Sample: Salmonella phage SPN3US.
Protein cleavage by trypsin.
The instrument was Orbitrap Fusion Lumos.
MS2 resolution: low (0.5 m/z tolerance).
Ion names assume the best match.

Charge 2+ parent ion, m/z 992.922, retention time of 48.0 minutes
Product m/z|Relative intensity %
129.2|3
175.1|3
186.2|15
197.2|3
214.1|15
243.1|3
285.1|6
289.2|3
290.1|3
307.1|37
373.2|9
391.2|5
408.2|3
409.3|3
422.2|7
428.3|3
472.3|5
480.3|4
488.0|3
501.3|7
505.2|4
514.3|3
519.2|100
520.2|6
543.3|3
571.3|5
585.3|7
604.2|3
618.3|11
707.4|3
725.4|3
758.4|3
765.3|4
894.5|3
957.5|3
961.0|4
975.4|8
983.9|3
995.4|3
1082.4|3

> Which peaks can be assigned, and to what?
{"y(2)+": 307.1, "y(3)+": 422.2, "y(4)+": 519.2, "y(5)+": 618.3, "y(6)+": 765.3, "y(7)+": 894.5, "y(8)+": 995.4, "y(9)+": 1082.4, "b(2)+": 214.1, "b(3)+": 285.1, "b(6)+": 604.2, "y(2)-H2O+": 289.2, "y(4)-H2O+": 501.3, "b(2)-NH3+": 197.2, "b(5)-NH3+": 472.3, "a(2)+": 186.2, "p-H2O++": 983.9, "y(4)+ isotope": 520.2}

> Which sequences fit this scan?
NVAGM[Oxidation]DNANSTEFVPDC[Carbamidomethyl]K
Certainty: 99%

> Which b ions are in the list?
b2, b3 and b6.

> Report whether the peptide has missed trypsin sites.
Count: 0.

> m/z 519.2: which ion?
At m/z 519.2 the ion is y(4)+, which denotes the last 4 residues (PDCK), charge 1+.